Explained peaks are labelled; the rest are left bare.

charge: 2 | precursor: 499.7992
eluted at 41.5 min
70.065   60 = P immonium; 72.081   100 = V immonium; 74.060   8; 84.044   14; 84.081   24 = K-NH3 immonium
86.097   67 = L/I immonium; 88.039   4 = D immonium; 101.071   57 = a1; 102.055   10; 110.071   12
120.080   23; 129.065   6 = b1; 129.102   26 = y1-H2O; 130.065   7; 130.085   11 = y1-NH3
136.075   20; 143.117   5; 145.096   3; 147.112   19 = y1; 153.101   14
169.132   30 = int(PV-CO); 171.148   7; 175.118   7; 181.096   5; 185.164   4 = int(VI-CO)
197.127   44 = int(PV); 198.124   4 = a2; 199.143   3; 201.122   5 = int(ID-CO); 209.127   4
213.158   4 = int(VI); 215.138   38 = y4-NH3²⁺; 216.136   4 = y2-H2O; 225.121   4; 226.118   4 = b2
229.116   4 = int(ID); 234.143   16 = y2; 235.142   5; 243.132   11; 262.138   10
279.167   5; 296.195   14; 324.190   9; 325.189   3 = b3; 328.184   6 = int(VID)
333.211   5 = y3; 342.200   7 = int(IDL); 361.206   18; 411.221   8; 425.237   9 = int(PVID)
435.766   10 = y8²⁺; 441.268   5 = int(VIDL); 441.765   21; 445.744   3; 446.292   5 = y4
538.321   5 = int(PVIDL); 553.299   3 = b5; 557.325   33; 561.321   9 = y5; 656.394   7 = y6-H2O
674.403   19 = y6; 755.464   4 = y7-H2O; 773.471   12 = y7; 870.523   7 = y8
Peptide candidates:
* (+57.02)-APVIDLVSK | highly likely
Modified residues: carbamidomethylation on the N-terminus
Chemical formula: C45H79N11O14
Mass error: +3.1 ppm
Cleavages seen: 8 of 8
Protein: Large ribosomal subunit protein uL15/eL18 domain-containing protein (PTTT1_LOCUS5168, A0A8J9WZ82)
Residues: 97-105
Measured neutral mass: 997.584 Da
Residues the ladder does not order: none

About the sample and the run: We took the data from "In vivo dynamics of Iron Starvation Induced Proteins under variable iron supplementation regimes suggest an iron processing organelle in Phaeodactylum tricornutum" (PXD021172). Sample species: Phaeodactylum tricornutum. Recorded for this sample: material: cells. For digestion, trypsin was used. These spectra were measured on Q Exactive Plus.